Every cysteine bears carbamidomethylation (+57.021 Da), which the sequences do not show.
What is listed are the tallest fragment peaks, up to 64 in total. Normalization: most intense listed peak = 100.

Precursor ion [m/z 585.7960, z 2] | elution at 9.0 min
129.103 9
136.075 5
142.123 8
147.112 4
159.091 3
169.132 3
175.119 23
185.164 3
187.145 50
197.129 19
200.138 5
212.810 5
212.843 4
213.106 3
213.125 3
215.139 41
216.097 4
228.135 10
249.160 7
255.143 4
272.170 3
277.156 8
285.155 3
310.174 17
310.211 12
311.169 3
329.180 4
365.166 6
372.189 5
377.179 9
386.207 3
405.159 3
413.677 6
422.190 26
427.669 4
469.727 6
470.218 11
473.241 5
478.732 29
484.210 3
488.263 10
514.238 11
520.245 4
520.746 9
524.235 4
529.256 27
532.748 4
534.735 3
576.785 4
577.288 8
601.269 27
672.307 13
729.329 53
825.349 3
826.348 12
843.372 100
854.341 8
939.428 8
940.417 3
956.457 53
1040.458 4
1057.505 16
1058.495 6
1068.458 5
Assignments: 175.12 [y(1)], 377.18 [y(3)], 514.24 [y(4)], 601.27 [y(5)], 672.31 [y(6)], 729.33 [y(7)], 365.17 [y(7)++], 843.37 [y(8)], 422.19 [y(8)++], 956.46 [y(9)], 478.73 [y(9)++], 1057.51 [y(10)], 529.26 [y(10)++], 215.14 [b(2)], 826.35 [y(8)-NH3], 413.68 [y(8)-NH3++], 939.43 [y(9)-NH3], 469.73 [y(9)-H2O++], 470.22 [y(9)-NH3++], 520.75 [y(10)-NH3++], 197.13 [b(2)-H2O], 310.21 [b(3)-H2O], 187.15 [a(2)], 577.29 [prec-NH3++], 200.14 [int(IN-CO)], 216.10 [int(GAS)], 228.14 [int(IN)], 285.16 [int(ING)], 329.18 [int(TIN)], 386.21 [int(TING)]
Best match: ITINGASHSDR - 99%
Theoretical neutral mass: 1169.5789 Da | Error: -1.2 ppm | Bond coverage: 9 of 10 | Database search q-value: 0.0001 | Protein: Acta1 protein (dpp4, B5DDZ4) | Residues: 415-425 | Taxon: Danio rerio | Precursor neutral mass: 1169.577 Da

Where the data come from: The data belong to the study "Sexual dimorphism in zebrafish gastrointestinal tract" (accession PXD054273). Organism(s): Danio rerio. Conditions of this sample: material: gastrointestinal tract. Enzyme used for proteolysis: trypsin. Instrument: Q Exactive HF; fragmentation: HCD.